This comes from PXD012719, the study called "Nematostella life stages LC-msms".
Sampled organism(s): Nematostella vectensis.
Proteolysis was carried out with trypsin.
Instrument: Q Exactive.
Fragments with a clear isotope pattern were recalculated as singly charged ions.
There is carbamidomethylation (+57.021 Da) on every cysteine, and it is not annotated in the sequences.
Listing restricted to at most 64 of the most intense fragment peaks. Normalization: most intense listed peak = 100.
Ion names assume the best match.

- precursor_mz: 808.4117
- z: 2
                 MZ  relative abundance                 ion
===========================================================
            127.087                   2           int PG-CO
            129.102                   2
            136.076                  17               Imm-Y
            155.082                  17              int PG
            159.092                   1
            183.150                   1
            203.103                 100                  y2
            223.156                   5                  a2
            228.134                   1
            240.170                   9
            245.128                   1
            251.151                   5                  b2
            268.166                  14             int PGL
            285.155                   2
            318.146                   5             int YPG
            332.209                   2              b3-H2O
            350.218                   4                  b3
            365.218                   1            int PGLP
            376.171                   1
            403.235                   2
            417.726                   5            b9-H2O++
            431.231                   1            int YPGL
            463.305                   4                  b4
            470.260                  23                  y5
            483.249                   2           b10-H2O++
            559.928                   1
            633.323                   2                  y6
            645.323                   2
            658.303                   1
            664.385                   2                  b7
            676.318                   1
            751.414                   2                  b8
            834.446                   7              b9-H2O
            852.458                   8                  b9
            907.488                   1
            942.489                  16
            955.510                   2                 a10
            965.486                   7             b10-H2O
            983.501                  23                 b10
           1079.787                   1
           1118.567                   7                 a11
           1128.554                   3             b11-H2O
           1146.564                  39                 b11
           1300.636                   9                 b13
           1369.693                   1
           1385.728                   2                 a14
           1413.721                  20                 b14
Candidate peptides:
1) HIVLSGGSTMYPGLPS: 99%
Formula: C72H114N18O22S
Calculated monoisotopic mass: 1614.8076 Da
Error: +0.8 ppm
Explained intensity: 87%
Bond coverage: 10 of 15
Organism: Nematostella vectensis
Measured neutral mass: 1614.809 Da
Peptide ends: one end was not made by the enzyme
Order taken from the database: H1-I2, S5-G7, P12-G13, P15-S16